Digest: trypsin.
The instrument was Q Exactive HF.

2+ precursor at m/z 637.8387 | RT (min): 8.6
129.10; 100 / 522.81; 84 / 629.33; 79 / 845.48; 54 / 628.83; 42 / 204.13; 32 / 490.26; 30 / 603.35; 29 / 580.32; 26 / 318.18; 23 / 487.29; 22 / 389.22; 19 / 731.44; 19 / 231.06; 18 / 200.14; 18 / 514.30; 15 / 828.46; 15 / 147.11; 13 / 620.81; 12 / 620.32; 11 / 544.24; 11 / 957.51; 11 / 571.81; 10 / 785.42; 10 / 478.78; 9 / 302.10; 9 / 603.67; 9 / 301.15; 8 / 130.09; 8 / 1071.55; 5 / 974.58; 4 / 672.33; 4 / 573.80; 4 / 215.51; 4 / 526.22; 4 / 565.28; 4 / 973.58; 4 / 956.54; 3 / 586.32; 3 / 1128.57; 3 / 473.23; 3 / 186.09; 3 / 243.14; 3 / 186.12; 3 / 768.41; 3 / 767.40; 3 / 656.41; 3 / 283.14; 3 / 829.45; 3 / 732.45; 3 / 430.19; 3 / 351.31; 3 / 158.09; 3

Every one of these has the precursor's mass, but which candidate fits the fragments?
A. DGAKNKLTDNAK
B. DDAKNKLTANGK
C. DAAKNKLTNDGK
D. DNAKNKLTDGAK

Option B. Counting the matched b and y ions gives 4 for A, 21 for B, 5 for C and 3 for D.

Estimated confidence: 99%
Interpreted peaks: {"129.10": "y1-H2O", "130.09": "y1-NH3", "147.11": "y1", "158.09": "int(AN-CO)", "186.09": "int(AN)", "186.12": "y2-H2O", "200.14": "int(AK)", "204.13": "y2", "231.06": "b2", "243.14": "int(KN)", "301.15": "y3-NH3", "302.10": "b3", "318.18": "y3", "389.22": "y4", "430.19": "b4", "473.23": "y5-NH3", "478.78": "y9-NH3(2+)", "487.29": "y9(2+)", "490.26": "y5", "514.30": "y10-NH3(2+)", "522.81": "y10(2+)", "526.22": "b5-H2O", "544.24": "b5", "571.81": "y11-NH3(2+)", "580.32": "y11(2+)", "586.32": "y6-NH3", "603.35": "y6", "628.83": "precursor-H2O(2+)", "629.33": "precursor-NH3(2+)", "672.33": "b6", "731.44": "y7", "767.40": "b7-H2O", "785.42": "b7", "828.46": "y8-NH3", "845.48": "y8", "957.51": "b9", "973.58": "y9", "1071.55": "b10", "1128.57": "b11"}